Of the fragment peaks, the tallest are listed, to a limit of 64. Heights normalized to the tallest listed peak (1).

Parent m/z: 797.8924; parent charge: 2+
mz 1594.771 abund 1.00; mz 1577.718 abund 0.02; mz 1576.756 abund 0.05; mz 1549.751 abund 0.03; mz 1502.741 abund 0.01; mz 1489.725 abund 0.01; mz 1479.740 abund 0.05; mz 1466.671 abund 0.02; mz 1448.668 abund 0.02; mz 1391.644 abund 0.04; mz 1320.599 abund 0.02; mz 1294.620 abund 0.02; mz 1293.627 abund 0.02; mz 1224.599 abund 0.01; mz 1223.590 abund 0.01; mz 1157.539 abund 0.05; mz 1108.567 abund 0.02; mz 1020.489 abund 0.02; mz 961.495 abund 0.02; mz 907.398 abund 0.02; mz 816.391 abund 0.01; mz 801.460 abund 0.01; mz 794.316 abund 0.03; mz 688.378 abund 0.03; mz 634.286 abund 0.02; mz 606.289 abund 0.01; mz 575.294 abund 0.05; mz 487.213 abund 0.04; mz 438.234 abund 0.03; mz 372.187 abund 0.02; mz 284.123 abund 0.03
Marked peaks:
438.234: y(4)
575.294: y(5) +H
688.378: y(6) +I
801.460: y(7) +I
961.495: y(8) +C[+57.0215]
1108.567: y(9) +F
1223.590: y(10) +D
1294.620: y(11) +A
1479.740: y(12) +K[+57.0215]
372.187: b(3) +DK[+57.0215]A
487.213: b(4) +D
634.286: b(5) +F
794.316: b(6) +C[+57.0215]
907.398: b(7) +I
1020.489: b(8) +I
1157.539: b(9) +H
1320.599: b(10) +Y
1391.644: b(11) +A
1448.668: b(12) +G
284.123: b(2)-NH3
606.289: a(5)
1594.771: parent
1224.599: y(10) 13C
Proposed peptide: DK[+57.0215]ADFC[+57.0215]IIHYAGK, 50% or [+57.0215]-DKADFC[+57.0215]IIHYAGK, 35% or D[+57.0215]KADFC[+57.0215]IIHYAGK, 5%
Neutral mass: 1593.770 Da

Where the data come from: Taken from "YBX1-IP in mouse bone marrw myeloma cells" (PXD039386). Taxon: Mus musculus. Conditions of this sample: material: bone marrow myeloma cells; treatment: immunoprecipitation with anti-YBX1 antibody; extract: YBX1 immunoprecipitate, in-gel trypsin digest. Peptides were generated by digestion with trypsin. Instrument: Q Exactive HF, CID.